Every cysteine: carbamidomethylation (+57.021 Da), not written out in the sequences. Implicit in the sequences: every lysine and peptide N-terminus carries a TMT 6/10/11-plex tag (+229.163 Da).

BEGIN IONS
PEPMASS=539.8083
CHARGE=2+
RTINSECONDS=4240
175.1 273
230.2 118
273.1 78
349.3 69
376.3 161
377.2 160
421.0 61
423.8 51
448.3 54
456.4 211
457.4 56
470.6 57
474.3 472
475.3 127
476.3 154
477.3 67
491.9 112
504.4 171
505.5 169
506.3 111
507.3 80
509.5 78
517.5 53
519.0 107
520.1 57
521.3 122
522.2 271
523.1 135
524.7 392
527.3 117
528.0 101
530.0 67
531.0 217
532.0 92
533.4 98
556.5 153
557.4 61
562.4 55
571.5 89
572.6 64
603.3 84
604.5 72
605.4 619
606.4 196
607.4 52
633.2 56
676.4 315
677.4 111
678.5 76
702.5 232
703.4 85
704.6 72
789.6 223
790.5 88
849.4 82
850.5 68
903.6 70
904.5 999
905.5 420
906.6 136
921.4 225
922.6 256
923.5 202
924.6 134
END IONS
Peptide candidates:
* FVEALDR (very strong, 99%)
Precursor error: -0.1 ppm
Bond coverage: 6 of 6
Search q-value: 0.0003
Fragment matches: y1 (175.1), y2-NH3 (273.1), a1 (349.3), b1 (377.2), a2 (448.3), y4 (474.3), y4+i (475.3), b2 (476.3), b2+i (477.3), p-H2O^2 (531.0), y5 (603.3), b3 (605.4), b3+i (606.4), b4 (676.4), b4+i (677.4), y6 (702.5), y6+i (703.4), b5 (789.6), b5+i (790.5), b6 (904.5), b6+i (905.5)

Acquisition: Sample: Synechococcus elongatus PCC 7942 = FACHB-805. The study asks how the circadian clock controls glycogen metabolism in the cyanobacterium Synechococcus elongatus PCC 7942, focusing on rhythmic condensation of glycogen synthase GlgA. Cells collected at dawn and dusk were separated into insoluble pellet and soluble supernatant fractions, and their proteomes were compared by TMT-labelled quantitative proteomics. Digestion protease: trypsin. Spectra from Orbitrap Fusion Lumos, fragmentation method CID. The fragment scans are low resolution (about ±0.5 m/z).